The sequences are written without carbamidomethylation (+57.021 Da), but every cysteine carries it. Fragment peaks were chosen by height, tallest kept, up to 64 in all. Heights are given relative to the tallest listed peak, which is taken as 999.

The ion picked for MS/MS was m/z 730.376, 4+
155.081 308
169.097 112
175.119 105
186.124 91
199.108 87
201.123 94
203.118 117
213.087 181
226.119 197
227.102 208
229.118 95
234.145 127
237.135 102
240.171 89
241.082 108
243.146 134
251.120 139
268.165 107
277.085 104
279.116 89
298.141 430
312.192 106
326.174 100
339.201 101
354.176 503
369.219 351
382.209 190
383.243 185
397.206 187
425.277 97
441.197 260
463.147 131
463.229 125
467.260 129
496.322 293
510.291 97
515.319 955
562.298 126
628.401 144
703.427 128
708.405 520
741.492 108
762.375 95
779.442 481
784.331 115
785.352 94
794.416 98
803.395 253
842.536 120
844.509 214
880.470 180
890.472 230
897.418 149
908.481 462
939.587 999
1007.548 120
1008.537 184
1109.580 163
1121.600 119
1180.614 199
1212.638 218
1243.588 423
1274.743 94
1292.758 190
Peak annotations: y3 +HVK (383.24), y4 +I (496.32), y6 +PD (708.41), y7 +A (779.44), y8 +E (908.48), y9 +V (1007.55), y10 +N (1121.60), b2 +M(ox)E (277.09), b4 +GE (463.15), b7 +IKV (803.40), b11 (1243.59), y8-H2O (890.47), b2-CH4SO (213.09), internal PGI (268.17), internal EAP (298.14), internal PGIN (382.21), internal VEAP (397.21), internal PDLD (441.20), internal PDIH (463.23), internal PDIHV (562.30)
Rank 1: M(ox)EGEIKVPDLDISSPGINVEAPDIHVK, probability 90%
PTMs: oxidation on M1
Chemical formula: C127H208N32O44S
Intensity explained: 38%
Cleavages seen: 11 of 26

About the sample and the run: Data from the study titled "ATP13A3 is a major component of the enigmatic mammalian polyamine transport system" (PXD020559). Sample origin: Cricetulus griseus. Sample conditions: strain: CHO cells; material: cells; extract: membrane fraction. Proteins were subjected to digestion with trypsin. The instrument in this experiment was Q Exactive HF. Multiply charged fragments may be listed at their singly charged m/z, since the data were charge-deconvoluted.